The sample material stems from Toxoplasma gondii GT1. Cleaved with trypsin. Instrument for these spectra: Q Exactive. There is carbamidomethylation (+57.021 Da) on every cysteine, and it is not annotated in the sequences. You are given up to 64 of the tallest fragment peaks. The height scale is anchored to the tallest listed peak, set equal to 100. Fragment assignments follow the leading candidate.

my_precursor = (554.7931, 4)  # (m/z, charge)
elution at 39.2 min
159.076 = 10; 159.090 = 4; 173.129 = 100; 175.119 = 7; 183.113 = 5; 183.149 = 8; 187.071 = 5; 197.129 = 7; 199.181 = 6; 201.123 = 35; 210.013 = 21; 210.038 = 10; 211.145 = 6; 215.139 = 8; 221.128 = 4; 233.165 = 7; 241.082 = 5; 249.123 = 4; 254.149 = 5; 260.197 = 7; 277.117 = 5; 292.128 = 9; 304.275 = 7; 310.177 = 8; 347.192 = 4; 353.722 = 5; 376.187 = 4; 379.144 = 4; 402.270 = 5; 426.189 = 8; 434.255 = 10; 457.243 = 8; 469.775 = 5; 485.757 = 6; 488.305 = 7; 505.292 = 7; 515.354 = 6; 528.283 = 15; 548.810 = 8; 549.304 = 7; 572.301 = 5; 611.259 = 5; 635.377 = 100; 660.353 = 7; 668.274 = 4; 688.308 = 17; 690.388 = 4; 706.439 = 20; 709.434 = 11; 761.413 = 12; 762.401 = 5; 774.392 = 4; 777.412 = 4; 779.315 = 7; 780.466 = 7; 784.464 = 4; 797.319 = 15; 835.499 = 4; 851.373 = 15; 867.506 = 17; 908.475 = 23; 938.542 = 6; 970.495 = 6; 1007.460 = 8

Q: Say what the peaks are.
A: y3^2 = 173.129, y4 = 402.270, y5 = 515.354, y7 = 709.434, y8 = 780.466, y9 = 867.506, y9^2 = 434.255, y10 = 938.542, y10^2 = 469.775, y11^2 = 505.292, y12^2 = 548.810, b2 = 187.071, b7 = 797.319, b9 = 1007.460, b7-18 = 779.315, a2 = 159.076, LS-18 internal = 183.113, PL-28 internal = 183.149, LS internal = 201.123, PL internal = 211.145, W immonium = 159.090

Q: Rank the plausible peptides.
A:
- ADEGHWTPLLSAASAGHLGVVK, 0.99

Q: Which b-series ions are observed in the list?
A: b2, b7 and b9.

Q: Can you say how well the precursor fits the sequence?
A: By calculation the m/z is 554.7919, which means an error of +2.1 ppm.